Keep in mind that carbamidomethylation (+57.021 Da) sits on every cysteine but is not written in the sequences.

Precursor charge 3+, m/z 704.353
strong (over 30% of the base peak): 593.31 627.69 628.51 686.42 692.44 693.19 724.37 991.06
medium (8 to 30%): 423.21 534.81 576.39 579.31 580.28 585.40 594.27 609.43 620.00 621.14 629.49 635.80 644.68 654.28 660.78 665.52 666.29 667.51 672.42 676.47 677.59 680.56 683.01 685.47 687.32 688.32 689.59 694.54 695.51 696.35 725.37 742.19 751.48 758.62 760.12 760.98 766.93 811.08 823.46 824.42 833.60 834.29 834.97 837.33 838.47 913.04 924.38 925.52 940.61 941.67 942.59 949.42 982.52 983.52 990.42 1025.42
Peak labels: y3 +FEK (423.21), y5 +GI (593.31), y6 +M (724.37), y7 +L (837.33), y8 +S (924.38), y9 +T (1025.42), y18^2 (990.42), b13^2 (694.54), b14^2 +M (760.12), b6-H2O (654.28), y6+i (725.37), y7+i (838.47), y8+i (925.52)
Proposed sequence: MPADEKEALTTSLMGIFEK [99%]
Modifications: none | Molecular formula: C92H151N21O31S2 | Explained intensity: 22% | Precursor neutral mass: 2110.037 Da | Order taken from the database: P2-T10, G15-I16, F17-K19

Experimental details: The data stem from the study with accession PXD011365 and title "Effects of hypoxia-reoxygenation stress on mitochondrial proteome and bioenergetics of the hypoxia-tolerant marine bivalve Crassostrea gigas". The analysed material came from Magallana gigas. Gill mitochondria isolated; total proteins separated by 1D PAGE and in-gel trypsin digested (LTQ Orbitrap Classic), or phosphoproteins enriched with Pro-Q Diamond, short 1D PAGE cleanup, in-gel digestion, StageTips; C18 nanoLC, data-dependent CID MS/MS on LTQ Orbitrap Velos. The sample: material: gill mitochondria; extract: phosphoprotein-enriched mitochondrial proteins. Peptides were produced with trypsin as the protease. Fragments were measured at unit resolution, so match them within 0.5 m/z.